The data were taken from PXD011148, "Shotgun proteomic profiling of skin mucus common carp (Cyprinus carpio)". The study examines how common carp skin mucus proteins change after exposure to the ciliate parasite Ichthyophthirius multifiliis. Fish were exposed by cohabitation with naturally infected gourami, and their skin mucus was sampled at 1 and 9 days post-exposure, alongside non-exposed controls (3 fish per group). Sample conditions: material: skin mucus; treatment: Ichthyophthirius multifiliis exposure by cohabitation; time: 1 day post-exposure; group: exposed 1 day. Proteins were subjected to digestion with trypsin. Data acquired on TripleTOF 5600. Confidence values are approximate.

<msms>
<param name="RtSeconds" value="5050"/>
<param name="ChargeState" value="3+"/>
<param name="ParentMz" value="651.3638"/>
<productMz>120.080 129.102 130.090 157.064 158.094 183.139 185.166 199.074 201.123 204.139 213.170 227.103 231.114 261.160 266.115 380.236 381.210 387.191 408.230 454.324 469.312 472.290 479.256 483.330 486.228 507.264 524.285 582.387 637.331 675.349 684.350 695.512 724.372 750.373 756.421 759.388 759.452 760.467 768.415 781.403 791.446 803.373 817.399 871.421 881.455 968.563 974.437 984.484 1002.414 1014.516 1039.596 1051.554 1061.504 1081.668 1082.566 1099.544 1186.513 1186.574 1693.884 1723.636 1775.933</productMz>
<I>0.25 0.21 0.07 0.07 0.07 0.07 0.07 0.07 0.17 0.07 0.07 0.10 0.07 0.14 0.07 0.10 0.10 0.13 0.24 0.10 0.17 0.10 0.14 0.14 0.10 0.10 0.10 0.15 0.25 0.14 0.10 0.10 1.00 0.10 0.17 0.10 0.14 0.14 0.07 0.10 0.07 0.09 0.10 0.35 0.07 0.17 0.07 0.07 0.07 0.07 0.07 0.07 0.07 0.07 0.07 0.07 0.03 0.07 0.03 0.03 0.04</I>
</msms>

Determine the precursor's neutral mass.
1951.070 Da, obtained as 3 × (m/z − 1.00728).

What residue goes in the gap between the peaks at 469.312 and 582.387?
For a gap of 113.075, the match is leucine or isoleucine (L/I), with residue mass 113.084.

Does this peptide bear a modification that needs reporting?
No.

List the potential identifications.
VLKQILASDLFSSAAFGGK
Confidence: high

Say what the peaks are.
- 120.080: F immonium
- 129.102: y1-H2O
- 185.166: a2
- 261.160: y3
- 408.230: y4
- 469.312: b4
- 479.256: y5
- 483.330: LKQI internal
- 582.387: b5
- 637.331: y7
- 724.372: y8
- 871.421: y9
- 968.563: b9
- 1081.668: b10
- 1099.544: y11
- 1186.574: y12

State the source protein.
Serotransferrin (A0A8C1RNZ1), residues 279 to 297; number of other genes with the same peptide: 10.